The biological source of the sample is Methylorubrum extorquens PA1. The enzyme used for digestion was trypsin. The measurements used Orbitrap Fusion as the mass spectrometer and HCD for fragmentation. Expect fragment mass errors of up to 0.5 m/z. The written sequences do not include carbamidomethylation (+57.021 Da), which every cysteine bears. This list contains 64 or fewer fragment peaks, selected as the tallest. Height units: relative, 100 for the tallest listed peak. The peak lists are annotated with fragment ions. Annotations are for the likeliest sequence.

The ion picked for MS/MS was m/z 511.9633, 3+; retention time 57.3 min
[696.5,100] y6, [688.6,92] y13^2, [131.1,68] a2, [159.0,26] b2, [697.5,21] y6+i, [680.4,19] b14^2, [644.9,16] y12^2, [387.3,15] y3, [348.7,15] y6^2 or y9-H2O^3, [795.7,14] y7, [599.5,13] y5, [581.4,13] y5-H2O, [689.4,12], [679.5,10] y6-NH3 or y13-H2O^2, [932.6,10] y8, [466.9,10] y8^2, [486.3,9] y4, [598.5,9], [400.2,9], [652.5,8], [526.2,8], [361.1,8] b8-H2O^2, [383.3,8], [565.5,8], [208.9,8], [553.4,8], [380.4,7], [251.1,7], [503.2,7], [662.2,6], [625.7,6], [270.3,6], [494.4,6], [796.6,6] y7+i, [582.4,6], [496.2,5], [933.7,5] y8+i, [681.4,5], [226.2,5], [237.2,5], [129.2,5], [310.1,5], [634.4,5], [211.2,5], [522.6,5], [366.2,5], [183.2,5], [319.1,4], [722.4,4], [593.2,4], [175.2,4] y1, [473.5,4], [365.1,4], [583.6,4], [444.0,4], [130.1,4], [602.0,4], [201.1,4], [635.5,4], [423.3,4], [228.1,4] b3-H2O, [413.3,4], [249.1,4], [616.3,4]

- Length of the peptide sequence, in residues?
  15 residues long.

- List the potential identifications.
  SASGGLEHVPLVIVR
Estimated probability: 99%
Lower-ranked matches: none close

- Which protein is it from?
  23S rRNA (Guanosine(2251)-2'-O)-methyltransferase RlmB (rlmB, A0AAX3WI13), residues 163 to 177; it is shared, with other genes numbering 2.

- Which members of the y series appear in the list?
  y1, y3, y4, y5, y6, y7, y8, y12 and y13.

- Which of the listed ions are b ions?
  b2 and b14.

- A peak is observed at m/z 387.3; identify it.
  m/z 387.3 is y3: the last 3 residues (IVR), charge 1+.